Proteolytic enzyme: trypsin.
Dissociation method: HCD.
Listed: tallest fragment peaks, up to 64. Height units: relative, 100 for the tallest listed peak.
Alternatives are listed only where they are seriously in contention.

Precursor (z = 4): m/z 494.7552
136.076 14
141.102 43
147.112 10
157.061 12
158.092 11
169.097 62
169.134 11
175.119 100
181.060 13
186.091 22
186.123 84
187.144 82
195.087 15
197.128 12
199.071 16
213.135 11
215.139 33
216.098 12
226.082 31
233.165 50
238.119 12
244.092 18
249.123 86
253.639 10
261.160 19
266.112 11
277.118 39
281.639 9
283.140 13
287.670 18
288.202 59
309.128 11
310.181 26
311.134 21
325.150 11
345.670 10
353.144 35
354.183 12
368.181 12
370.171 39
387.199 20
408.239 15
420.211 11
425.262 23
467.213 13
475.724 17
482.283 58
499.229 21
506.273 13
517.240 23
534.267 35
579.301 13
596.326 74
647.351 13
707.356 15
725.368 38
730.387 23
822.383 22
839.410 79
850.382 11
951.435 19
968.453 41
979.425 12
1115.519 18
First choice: [Carbamidomethyl]-SNKFLTLFENENGHIR (low, 55%); or SNK[Carbamidomethyl]FLTLFENENGHIR (very low, 20%)
Peak assignments, assuming the first:
- 158.092: y1-NH3+
- 175.119: y1+
- 187.144: LT-CO internal
- 195.087: GH internal
- 197.128: LT-H2O internal
- 213.135: y3++
- 215.139: LT internal
- 216.098: EN-CO internal
- 226.082: EN-H2O internal
- 233.165: FL-CO internal
- 244.092: EN internal
- 249.123: FE-CO internal
- 261.160: FL internal
- 277.118: FE internal
- 288.202: y2+
- 309.128: NGH internal
- 354.183: y6-H2O++
- 370.171: b3-NH3+
- 387.199: b3+
- 408.239: y3-NH3+
- 420.211: y7++
- 425.262: y3+
- 475.724: y8-H2O++
- 482.283: y4+
- 506.273: a4+
- 517.240: b4-NH3+
- 534.267: b4+
- 579.301: y5-NH3+
- 596.326: y5+
- 647.351: b5+
- 707.356: y6-H2O+
- 725.368: y6+
- 730.387: b6-H2O+
- 822.383: y7-NH3+
- 839.410: y7+
- 951.435: y8-NH3+
- 968.453: y8+
- 1115.519: y9+